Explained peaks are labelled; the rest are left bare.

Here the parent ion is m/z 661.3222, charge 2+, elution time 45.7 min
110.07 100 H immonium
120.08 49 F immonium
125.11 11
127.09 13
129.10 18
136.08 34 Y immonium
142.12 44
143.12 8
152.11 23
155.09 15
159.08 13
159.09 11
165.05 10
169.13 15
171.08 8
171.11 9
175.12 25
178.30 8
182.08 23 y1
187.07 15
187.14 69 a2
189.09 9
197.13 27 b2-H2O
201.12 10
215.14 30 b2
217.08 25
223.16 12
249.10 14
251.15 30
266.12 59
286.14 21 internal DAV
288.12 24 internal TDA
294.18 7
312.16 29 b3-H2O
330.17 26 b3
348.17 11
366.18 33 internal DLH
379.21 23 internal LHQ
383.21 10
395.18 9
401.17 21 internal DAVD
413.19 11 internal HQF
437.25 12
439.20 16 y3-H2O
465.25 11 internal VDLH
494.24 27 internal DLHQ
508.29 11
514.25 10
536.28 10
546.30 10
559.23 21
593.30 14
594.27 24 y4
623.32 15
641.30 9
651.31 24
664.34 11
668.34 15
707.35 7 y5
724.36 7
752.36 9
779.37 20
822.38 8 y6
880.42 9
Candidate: LTDAVDLHQFY 99%
Modifications: none
Calculated monoisotopic mass: 1320.6350 Da
Error: -3.9 ppm
Share of listed intensity explained: 49%
Organism: Scylla paramamosain
Precursor neutral mass: 1320.630 Da
Order not shown by the fragments: L1-T2, A4-V5, H8-F10

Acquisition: The sample under study is from Scylla paramamosain. Gill proteins extracted with 8 M urea and sonication, cleaned up, separated by SDS-PAGE in five fractions, in-gel trypsin digestion, fractions pooled; C18 nanoLC with 194 min gradient on Orbitrap Fusion Lumos, DDA HCD; MaxQuant LFQ. Digest: trypsin. Acquisition: HCD on Orbitrap Fusion Lumos.